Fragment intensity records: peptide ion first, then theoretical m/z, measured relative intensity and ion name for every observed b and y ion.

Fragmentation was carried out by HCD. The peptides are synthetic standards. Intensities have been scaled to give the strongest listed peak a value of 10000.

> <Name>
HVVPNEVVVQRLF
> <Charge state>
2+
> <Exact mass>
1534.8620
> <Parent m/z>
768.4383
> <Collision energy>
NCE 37
m/z,norm. int.,Annotation
166.086,900,y1
237.135,7900,b2
336.203,2900,b3
650.375,400,y11++
662.398,600,y5
761.467,800,y6
860.535,1500,y7
989.578,500,y8
1103.621,700,y9
1200.674,10000,y10
1299.742,4700,y11
1398.810,500,y12

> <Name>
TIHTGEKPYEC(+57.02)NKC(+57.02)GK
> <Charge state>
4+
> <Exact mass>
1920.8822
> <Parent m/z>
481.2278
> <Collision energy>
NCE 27
m/z,norm. int.,Annotation
147.113,200,y1
204.134,100,y2
215.139,800,b2
352.198,600,b3
364.165,400,y3
383.670,200,y6++
384.206,200,b7++
385.836,1899,y9+++
428.534,100,y10+++
448.192,100,y7++
453.246,100,b4
490.555,400,y12+++
492.260,200,y4
524.238,1700,y13+++
529.723,600,y8++
569.924,10000,y14+++
578.250,3799,y9++
592.599,200,b15+++
606.303,100,y5
607.619,300,y15+++
639.310,600,b6
642.297,200,y10++
735.329,600,y12++
766.333,200,y6
767.405,200,b7
785.853,700,y13++
895.376,200,y7

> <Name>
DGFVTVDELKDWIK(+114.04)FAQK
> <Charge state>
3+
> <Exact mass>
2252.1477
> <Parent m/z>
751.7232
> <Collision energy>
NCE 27
m/z,norm. int.,Annotation
147.113,200,y1
173.056,200,b2
247.142,200,y4++
275.171,300,y2
320.124,3899,b3
346.208,300,y3
419.193,700,b4
493.277,400,y4
520.240,400,b5
639.354,400,y9++
695.896,300,y10++
735.415,800,y5
760.417,400,y11++
817.930,2300,y12++
848.499,400,y6
867.465,2300,y13++
917.989,10000,y14++
967.523,5801,y15++
1034.578,300,y7
1041.057,400,y16++
1149.605,400,y8
1219.584,200,b11
1277.700,200,y9

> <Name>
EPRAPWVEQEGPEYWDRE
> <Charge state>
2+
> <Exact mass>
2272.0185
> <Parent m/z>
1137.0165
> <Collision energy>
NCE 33
m/z,norm. int.,Annotation
304.162,1700,y2
383.204,400,b3
419.188,200,y3
454.241,200,b4
605.268,100,y4
768.331,500,y5
836.441,300,b7
910.400,100,y14++
965.484,200,b8
994.427,200,y7
1023.969,500,y16++
1051.448,1000,y8
1063.490,700,b17++
1072.495,10000,y17++
1093.542,400,b9
1180.491,100,y9
1222.585,300,b10
1279.607,100,b11
1308.549,300,y10
1376.659,100,b12
1437.592,300,y11
1505.702,100,b13
1536.660,200,y12
1819.792,200,y14
1890.829,200,y15